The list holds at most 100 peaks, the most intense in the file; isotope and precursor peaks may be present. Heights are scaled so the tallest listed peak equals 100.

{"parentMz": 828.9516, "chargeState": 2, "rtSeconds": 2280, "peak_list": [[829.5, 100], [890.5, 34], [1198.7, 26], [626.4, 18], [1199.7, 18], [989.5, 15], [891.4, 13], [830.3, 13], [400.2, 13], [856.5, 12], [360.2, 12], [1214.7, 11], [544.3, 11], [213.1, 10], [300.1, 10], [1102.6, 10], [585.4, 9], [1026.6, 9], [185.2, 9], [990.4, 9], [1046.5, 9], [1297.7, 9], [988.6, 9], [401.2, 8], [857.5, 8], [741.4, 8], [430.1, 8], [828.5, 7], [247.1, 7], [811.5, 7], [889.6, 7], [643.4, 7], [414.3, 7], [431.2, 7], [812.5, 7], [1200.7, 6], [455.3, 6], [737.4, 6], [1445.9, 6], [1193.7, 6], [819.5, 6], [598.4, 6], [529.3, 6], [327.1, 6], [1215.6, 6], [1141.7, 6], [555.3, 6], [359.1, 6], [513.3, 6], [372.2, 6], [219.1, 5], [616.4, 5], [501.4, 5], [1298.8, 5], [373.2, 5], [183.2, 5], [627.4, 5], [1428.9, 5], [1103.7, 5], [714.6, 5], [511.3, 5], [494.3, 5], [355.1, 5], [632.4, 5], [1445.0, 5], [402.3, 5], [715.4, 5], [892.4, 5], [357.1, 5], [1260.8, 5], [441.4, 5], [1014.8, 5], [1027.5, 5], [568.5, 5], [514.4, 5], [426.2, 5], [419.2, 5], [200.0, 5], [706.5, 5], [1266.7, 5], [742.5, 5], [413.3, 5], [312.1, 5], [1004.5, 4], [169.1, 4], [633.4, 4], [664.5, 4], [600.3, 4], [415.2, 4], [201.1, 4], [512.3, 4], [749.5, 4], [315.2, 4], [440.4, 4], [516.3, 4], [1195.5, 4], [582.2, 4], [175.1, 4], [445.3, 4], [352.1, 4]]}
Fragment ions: 175.1 = y1 +R, 555.3 = y5, 626.4 = y6 +A, 741.4 = y7 +D, 856.5 = y8 +N[Deamidated], 1026.6 = y10 +GI, 1141.7 = y11 +D, 1198.7 = y12 +G, 1297.7 = y13 +V, 213.1 = b2 +IV, 360.2 = b3 +F, 516.3 = b5 +VG, 1102.6 = b11, 185.2 = a2, 627.4 = y6 M+1, 742.5 = y7 M+1, 857.5 = y8 M+1, 1027.5 = y10 M+1, 1103.7 = b11 M+1
Proposed peptide: IVFVGDGIN[Deamidated]DAPVLAR (95%)
Monoisotopic mass: 1655.8883 Da
Share of listed intensity explained: 21%
Backbone bonds with an ion: 10 of 15
Measured neutral mass: 1655.889 Da

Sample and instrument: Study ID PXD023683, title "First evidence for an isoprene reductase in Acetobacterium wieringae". Experimental condition: organism: enrichment culture (Acetobacterium wieringae and Comamonas sp.); material: cells; medium: H2/bicarbonate minimal medium; treatment: no isoprene; time: 10 days. Digestion enzyme: trypsin. Acquisition: HCD on Orbitrap Fusion Lumos. Fragments were measured at unit resolution, so match them within 0.5 m/z.